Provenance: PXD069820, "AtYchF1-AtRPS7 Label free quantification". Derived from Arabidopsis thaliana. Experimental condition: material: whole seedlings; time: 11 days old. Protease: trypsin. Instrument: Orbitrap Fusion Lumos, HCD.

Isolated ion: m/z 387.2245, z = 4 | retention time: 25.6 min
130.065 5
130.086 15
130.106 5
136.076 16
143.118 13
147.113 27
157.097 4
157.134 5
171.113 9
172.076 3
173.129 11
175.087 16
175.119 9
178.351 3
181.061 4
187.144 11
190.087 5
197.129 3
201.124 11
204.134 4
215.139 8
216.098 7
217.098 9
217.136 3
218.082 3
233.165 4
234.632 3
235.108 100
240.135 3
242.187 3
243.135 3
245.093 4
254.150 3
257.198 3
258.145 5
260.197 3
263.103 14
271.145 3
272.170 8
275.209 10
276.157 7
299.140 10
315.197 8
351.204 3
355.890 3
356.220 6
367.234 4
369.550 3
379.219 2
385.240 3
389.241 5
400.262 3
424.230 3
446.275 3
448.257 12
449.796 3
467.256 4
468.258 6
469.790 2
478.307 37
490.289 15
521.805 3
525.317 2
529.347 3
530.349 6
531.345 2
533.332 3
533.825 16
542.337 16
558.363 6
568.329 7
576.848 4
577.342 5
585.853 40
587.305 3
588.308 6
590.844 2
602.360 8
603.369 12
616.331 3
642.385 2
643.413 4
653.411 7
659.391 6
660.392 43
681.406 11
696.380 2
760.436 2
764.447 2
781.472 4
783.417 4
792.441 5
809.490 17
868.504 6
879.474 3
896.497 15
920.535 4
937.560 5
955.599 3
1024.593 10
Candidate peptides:
* DFLSQGVRPSALKK	secure
PTMs: none
Calculated monoisotopic mass: 1544.8675 Da
Intensity explained: 40%
Bonds covered: 9 of 13
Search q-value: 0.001
Precursor neutral mass: 1544.869 Da
Peak assignments: 130.086 y1-NH3 | 147.113 y1 | 215.139 y6(3+) | 235.108 a2 | 245.093 b2-H2O | 257.198 y2-H2O | 263.103 b2 | 275.209 y2 | 400.262 y7(2+) | 449.796 y8(2+) | 467.256 b13(3+) | 469.790 y9-NH3(2+) | 478.307 y9(2+) | 533.332 y10-H2O(2+) | 533.825 y10-NH3(2+) | 542.337 y10(2+) | 576.848 y11-H2O(2+) | 577.342 y11-NH3(2+) | 585.853 y11(2+) | 642.385 y12(2+) | 643.413 y6 | 955.599 y9
Likely also present: LGITIEK (2+), giving 171.113 b2 | 276.157 y2 | 389.241 y3 | 490.289 y4 | 603.369 y5 | 660.392 y6